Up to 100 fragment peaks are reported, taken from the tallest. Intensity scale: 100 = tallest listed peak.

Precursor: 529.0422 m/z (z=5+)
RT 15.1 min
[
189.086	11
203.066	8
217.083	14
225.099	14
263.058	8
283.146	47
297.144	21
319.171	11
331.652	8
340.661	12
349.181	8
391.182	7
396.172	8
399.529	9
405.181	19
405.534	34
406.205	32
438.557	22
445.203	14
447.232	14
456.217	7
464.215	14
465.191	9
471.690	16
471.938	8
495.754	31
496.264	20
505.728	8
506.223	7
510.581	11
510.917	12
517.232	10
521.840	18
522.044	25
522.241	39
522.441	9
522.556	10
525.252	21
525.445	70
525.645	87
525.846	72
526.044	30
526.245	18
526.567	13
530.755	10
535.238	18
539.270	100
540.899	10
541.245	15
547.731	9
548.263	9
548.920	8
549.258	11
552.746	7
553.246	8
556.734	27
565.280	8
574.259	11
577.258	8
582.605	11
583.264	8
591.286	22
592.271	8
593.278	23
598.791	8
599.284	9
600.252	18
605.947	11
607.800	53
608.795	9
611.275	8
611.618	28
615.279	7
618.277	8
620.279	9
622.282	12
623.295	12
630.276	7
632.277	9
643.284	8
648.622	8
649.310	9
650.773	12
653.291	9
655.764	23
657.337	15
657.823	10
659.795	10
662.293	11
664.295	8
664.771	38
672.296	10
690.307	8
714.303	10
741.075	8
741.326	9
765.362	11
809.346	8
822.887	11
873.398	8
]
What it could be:
#1 [Gln->pyro-Glu]-QRTSHSESTDSEVHSGGSHRPHSR (confidence 99%)
PTMs: cyclisation to pyroglutamate on the N-terminus
Monoisotopic mass: 2640.1774 Da
Precursor mass error: -1.0 ppm
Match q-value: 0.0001
Source protein: Filaggrin-2 (FLG2, Q5D862)
Position in protein: 1572-1595
Measured neutral mass: 2640.175 Da
Order taken from the database: Q1-S4, G16-R20, P21-R24
Identified fragments: 189.09 (TS internal), 203.07 (DS internal), 217.08 (SE internal), 225.10 (SH internal), 297.14 (b5^2), 331.65 (b6-H2O^2), 340.66 (b6^2), 396.17 (b7-H2O^2), 405.18 (b7^2), 405.53 (y11^3), 438.56 (y12^3), 456.22 (b4), 495.75 (y9^2), 496.26 (y4), 510.58 (y14^3), 510.92 (y14^3 M+1), 525.45 (p-H2O^5), 525.65 (p-NH3^5), 525.85 (p-NH3^5 M+1), 526.04 (p-NH3^5 M+2), 526.25 (p-NH3^5 M+3), 530.76 (y10-NH3^2), 539.27 (y10^2), 547.73 (b10-H2O^2), 548.92 (y15^3), 549.26 (y15^3 M+1), 556.73 (b10^2), 582.61 (y16^3), 593.28 (b5), 598.79 (y11-H2O^2), 599.28 (y11-NH3^2), 600.25 (b11^2), 607.80 (y11^2), 611.62 (y17^3), 655.76 (b12-H2O^2), 657.34 (y12^2), 662.29 (b6-H2O), 664.77 (b12^2), 714.30 (b13^2), 765.36 (y14^2), 809.35 (b7), 822.89 (y15^2), 873.40 (y16^2)

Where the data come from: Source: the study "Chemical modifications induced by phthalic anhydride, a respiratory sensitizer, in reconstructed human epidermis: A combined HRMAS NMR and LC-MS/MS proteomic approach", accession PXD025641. Organism(s): Homo sapiens. The study examines how the respiratory sensitizer phthalic anhydride chemically modifies proteins in a reconstructed human epidermis model. Epidermis samples topically exposed to 13C-labelled phthalic anhydride were analysed by shotgun proteomics to find haptenated residues, alongside a control sample. Sample conditions: material: reconstructed human epidermis. enzyme=trypsin. Instrument: Q Exactive HF.